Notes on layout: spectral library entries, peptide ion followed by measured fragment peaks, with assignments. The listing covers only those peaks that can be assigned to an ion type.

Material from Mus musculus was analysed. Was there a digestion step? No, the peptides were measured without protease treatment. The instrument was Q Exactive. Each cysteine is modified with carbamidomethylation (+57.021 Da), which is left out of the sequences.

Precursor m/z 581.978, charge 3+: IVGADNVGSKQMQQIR
1531.763 : 100 (y14)
185.165 : 39 (a2)
1075.563 : 37 (y9)
1630.829 : 23 (y15)
1288.677 : 14 (y11)
803.419 : 14 (y6)
1514.740 : 13 (y14-NH3)
1403.707 : 12 (y12)
675.361 : 12 (y5)
213.160 : 10 (b2)
101.072 : 8 (Imm-Q)
1174.638 : 8 (y10)
216.134 : 7 (SK internal)
1474.756 : 7 (y13)
104.053 : 7 (Imm-M)
1018.552 : 6 (y8)
175.119 : 6 (y1)
129.066 : 5 (GA internal)
931.517 : 4 (y7)
757.380 : 4 (y14-H2O++)
416.261 : 3 (y3)
230.077 : 3 (DN internal)
544.323 : 3 (y4)
Estimated confidence: very high